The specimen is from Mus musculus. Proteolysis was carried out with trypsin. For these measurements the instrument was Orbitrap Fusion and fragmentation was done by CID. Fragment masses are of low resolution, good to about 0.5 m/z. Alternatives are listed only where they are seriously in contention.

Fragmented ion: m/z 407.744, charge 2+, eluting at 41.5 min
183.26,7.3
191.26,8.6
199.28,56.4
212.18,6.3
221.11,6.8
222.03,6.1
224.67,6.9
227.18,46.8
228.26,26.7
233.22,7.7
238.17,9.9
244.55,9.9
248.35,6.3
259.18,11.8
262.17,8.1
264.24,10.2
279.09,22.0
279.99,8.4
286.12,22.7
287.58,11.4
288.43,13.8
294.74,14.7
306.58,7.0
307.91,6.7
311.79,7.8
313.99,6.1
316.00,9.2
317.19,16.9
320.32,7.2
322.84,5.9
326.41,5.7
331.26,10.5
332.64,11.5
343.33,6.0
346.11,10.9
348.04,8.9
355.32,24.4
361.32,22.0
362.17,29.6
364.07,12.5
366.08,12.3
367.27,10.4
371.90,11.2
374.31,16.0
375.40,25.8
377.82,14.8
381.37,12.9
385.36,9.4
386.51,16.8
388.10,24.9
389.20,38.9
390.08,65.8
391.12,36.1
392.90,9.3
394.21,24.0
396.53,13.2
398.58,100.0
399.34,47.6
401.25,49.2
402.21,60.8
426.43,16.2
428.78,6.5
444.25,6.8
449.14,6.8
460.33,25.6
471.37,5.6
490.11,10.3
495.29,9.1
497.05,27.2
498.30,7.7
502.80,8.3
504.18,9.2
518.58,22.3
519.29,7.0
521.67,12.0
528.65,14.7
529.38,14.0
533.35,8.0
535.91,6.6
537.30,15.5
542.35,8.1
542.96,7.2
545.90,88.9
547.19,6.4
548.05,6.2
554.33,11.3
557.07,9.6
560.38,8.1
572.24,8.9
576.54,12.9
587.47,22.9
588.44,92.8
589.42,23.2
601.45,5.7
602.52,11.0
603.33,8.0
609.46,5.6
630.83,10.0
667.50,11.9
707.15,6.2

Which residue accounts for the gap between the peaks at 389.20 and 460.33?
The step is 71.13; alanine (A) has residue mass 71.04 and matches it.

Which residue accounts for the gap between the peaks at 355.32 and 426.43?
The peaks are 71.11 apart, matching alanine (A) with residue mass 71.04.

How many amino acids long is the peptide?
Length: 7 residues.

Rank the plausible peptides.
1. LLQAGFR[+10.0083]: 0.95

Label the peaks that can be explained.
{"a2": 199.28, "b2": 227.18, "b3": 355.32, "y3": 389.20, "precursor-18^2": 398.58, "b4": 426.43, "y4": 460.33, "y5": 588.44, "y5 M+1": 589.42}

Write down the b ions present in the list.
b2, b3 and b4.

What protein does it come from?
Aspartyl aminopeptidase (Dnpep, Q9Z2W0), residues 40 to 46; the same sequence is also encoded elsewhere (other genes: 1).